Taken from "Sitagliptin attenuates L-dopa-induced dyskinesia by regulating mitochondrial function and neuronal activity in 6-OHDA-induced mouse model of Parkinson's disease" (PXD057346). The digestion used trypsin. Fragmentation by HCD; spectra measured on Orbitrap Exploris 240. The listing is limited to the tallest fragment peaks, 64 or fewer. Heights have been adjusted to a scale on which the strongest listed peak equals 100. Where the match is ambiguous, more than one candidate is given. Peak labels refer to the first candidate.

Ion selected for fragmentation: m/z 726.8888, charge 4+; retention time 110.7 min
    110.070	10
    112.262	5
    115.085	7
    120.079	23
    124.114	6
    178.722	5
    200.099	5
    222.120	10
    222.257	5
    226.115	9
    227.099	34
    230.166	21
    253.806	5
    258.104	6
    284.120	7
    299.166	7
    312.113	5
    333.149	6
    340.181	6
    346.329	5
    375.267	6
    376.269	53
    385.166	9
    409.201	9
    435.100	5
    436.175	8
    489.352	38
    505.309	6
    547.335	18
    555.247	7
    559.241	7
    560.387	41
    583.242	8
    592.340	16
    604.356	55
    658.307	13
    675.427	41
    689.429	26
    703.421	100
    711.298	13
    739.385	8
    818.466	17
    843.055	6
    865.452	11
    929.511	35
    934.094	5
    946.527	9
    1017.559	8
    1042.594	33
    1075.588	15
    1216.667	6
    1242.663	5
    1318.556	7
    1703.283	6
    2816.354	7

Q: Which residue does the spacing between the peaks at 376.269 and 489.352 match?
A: For a gap of 113.083, the match is leucine or isoleucine (L/I), with residue mass 113.084.

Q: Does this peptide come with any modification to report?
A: Yes; a TMT 6/10/11-plex tag on the N-terminus and a TMT 6/10/11-plex tag on K23.

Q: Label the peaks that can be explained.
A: 376.27 y(1), 489.35 y(2), 560.39 y(3), 689.43 y(4), 818.47 y(5), 946.53 y(6), 1017.56 y(7), 547.34 b(3), 604.36 b(4), 703.42 b(5), 929.51 b(7), 1042.59 b(8), 675.43 a(5), 200.10 internal AQ, 227.10 internal PE, 258.10 internal QE, 284.12 internal PEG, 299.17 internal QVA, 333.15 internal GFQ, 340.18 internal PEL, 385.17 internal TPEG, 559.24 internal PEGFQ, 658.31 internal PEGFQV, 120.08 imm(F), 230.17 whole tag

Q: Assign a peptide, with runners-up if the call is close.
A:
  (tmt)-GLFGVPELSTPEGFQVAQEEALK(tmt), probability 99%

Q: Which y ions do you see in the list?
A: y1, y2, y3, y4, y5, y6 and y7.